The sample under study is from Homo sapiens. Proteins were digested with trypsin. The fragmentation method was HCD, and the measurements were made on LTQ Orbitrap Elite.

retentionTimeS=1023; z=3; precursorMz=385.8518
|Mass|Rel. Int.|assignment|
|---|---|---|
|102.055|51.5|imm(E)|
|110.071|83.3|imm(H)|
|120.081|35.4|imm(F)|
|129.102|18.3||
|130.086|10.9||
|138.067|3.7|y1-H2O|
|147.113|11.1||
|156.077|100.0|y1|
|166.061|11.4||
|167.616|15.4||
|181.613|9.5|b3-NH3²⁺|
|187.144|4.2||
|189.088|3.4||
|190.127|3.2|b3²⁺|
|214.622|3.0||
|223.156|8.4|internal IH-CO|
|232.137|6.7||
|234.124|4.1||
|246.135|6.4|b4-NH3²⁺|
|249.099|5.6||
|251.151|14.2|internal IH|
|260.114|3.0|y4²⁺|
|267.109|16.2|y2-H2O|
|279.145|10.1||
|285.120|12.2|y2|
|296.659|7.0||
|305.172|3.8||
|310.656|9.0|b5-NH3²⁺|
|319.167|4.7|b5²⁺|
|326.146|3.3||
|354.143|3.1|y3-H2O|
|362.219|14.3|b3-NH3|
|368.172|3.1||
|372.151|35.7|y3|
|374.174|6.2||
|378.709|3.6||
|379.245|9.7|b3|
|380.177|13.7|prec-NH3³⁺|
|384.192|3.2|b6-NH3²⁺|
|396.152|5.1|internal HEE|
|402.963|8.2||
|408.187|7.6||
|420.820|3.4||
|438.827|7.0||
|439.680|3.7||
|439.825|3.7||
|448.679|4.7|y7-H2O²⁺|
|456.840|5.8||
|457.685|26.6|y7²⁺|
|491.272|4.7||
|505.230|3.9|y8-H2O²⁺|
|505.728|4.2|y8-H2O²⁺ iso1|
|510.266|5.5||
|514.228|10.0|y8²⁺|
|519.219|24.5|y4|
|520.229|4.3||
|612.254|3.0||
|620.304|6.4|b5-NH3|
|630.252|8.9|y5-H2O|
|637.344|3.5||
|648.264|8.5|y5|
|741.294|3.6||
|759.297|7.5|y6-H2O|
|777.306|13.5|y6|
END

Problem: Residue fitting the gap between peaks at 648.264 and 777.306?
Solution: Subtraction gives 129.042, which matches the residue mass of glutamate (E) (129.043).

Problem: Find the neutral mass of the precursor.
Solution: The value is 1154.534 Da, the product of (m/z − 1.00728) and 3.

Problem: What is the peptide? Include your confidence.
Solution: KIHEEFSEH (99%)

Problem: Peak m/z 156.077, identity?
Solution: The peak at m/z 156.077 belongs to y1, i.e. the last residue (H), charge 1+.

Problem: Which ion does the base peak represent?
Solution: m/z 156.077, ion y1, the last residue (H), charge 1+.